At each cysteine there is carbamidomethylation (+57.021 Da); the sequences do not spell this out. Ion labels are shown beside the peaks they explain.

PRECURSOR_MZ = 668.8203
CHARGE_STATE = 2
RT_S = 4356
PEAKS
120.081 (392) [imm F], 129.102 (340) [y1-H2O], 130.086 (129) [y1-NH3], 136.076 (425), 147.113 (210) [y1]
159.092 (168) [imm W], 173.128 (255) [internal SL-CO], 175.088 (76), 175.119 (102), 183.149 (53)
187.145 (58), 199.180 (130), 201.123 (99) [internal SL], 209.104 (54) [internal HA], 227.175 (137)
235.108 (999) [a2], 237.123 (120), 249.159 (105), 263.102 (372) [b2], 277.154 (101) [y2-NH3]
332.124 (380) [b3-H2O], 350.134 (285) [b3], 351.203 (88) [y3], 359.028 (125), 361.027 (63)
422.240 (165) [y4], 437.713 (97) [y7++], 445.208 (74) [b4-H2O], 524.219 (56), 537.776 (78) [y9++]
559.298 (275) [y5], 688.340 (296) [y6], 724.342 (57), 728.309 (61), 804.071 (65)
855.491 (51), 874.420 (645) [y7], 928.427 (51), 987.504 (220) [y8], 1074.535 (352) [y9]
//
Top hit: DFSLWEHAGFK [0.99]
Mods: none
Monoisotopic mass: 1335.6248 Da
Mass error: +0.9 ppm
Share of listed intensity explained: 78%
Bonds covered: 8 of 10
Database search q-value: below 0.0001
Protein match: Apolipoprotein Ba (apoba, A0A8C4DSJ0)
Residues: 3089-3099
Organism: Dicentrarchus labrax

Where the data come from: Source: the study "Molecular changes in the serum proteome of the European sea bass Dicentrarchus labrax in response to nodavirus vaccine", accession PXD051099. Origin (species): Dicentrarchus labrax. Experimental condition: material: blood serum. Proteins were digested with trypsin. The peptides were measured on Orbitrap Exploris 480.